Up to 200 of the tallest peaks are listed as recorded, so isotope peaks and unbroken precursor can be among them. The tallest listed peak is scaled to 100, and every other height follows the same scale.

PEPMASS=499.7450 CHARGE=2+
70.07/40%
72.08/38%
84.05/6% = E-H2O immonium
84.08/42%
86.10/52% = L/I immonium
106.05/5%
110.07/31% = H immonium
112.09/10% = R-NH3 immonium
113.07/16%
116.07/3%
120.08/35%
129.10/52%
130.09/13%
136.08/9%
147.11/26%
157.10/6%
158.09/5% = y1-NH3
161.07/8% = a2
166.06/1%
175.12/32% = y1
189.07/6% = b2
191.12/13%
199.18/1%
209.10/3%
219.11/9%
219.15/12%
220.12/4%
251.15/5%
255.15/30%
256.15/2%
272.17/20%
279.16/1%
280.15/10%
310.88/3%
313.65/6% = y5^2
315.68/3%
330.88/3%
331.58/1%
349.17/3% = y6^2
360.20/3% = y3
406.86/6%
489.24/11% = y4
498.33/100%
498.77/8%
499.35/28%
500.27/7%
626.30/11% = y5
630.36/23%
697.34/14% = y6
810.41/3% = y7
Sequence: GMLAHEANR (99%)
Modifications: none | Calculated monoisotopic mass: 997.4763 Da | Mass error: -0.9 ppm | Matched intensity: 26% | Cleavages seen: 6 of 8 | Precursor neutral mass: 997.475 Da

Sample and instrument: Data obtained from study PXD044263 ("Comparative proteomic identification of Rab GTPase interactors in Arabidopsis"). Sample organism: Arabidopsis thaliana. Sample conditions: strain: Col-0; material: roots; treatment: naphthyl acetic acid; dose: 5 µM; time: 3 days after treatment (17 days growth); medium: 0.3x Murashige and Skoog, 1% sucrose, liquid; extract: anti-GFP co-immunoprecipitation of crosslinked microsomes. Digestion enzyme: trypsin. Data were collected on Q Exactive.